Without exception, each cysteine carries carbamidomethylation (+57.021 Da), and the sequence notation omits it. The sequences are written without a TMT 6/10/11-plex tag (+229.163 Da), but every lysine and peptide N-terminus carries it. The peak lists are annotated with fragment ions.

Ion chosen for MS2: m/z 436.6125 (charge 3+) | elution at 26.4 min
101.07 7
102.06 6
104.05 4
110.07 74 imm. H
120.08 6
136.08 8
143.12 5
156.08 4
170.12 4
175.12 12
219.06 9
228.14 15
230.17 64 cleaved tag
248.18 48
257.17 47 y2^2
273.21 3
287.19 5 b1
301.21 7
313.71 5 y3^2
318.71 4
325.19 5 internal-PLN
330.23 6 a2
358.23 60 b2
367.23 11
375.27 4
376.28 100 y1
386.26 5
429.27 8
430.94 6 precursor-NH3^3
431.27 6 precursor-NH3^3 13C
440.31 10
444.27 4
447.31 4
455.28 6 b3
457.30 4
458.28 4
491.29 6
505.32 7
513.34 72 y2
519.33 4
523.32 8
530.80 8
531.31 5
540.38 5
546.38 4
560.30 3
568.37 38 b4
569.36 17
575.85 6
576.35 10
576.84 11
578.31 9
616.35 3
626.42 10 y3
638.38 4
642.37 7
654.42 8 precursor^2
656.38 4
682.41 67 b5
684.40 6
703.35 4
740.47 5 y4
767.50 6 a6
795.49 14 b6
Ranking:
1) GAPLNIHK | 0.99
Modifications: only the fixed ones; Theoretical neutral mass: 1306.8127 Da; Error: +2.3 ppm; Matched intensity: 65%; Backbone bonds with an ion: 7 of 7; Precursor neutral mass: 1306.816 Da; Stretches of unproven order: none

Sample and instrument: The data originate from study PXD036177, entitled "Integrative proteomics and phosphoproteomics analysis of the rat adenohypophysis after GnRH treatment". Taxon: Rattus norvegicus. Sample conditions: material: adenohypophysis; multiplexed conditions: negative control and GnRH (gonadorelin) treated. Proteolysis: trypsin. Which instrument and fragmentation? Q Exactive HF and HCD.